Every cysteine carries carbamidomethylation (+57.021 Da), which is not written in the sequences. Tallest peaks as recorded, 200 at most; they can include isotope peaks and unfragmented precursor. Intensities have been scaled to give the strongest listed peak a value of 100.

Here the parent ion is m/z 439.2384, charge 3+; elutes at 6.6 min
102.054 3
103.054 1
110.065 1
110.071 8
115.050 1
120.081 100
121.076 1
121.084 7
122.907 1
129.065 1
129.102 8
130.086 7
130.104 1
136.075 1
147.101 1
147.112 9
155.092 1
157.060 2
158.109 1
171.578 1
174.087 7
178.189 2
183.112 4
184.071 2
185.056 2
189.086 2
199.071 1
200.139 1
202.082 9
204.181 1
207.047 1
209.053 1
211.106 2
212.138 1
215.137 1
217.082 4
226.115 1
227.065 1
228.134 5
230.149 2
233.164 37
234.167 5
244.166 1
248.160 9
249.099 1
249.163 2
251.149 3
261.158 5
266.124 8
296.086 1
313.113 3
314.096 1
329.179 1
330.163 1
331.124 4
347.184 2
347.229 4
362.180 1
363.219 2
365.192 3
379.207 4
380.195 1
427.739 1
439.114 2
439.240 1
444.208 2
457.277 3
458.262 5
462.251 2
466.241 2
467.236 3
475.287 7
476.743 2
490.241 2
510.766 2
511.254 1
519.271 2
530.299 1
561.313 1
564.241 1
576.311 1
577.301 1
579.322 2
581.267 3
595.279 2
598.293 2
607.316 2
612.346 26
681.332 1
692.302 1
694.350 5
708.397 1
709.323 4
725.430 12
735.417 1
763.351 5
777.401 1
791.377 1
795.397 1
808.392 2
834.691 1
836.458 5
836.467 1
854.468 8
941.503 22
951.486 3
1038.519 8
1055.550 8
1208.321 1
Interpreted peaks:
147.11,y1 +K
248.16,y2 +T
347.23,y3 +V
475.29,y4 +Q
612.35,y5 +H
725.43,y6 +I
363.22,y6(2+)
854.47,y7 +E
427.74,y7(2+)
941.50,y8 +S
1055.55,y9 +N
261.16,b2 +FL
129.10,y1-18
130.09,y1-17
230.15,y2-18
457.28,y4-18
458.26,y4-17
708.40,y6-17
836.46,y7-18
462.25,y8-18(2+)
1038.52,y9-17
519.27,y9-18(2+)
576.31,y10-17(2+)
233.16,a2
439.24,prec(3+)
174.09,internal-NS-28
184.07,internal-NS-18
189.09,internal-SE-28
199.07,internal-SE-18
200.14,internal-LN-28
202.08,internal-NS
217.08,internal-SE
228.13,internal-LN
251.15,internal-IH
266.12,internal-HQ
313.11,internal-NSE-18
329.18,internal-QVT
330.16,internal-SEI
331.12,internal-NSE
362.18,internal-EIH-18
365.19,internal-HQV
379.21,internal-IHQ
380.20,internal-EIH
444.21,internal-LNSE
466.24,internal-HQVT
102.05,immonium E
110.07,immonium H
120.08,immonium F
121.08,immonium F 13C
130.10,y1-18 13C
234.17,a2 13C
249.16,y2 13C
Candidates:
  FLNSEIHQVTK: 99%
Modifications: none | Formula: C59H94N16O18 | Monoisotopic mass: 1314.6932 Da | Matched intensity: 81% | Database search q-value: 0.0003 | Order taken from the database: F1-L2

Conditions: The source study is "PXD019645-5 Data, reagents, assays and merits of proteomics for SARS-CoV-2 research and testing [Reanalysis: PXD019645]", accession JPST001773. The enzyme used for digestion was trypsin. The mass spectrometer used for acquisition was Orbitrap Fusion Lumos.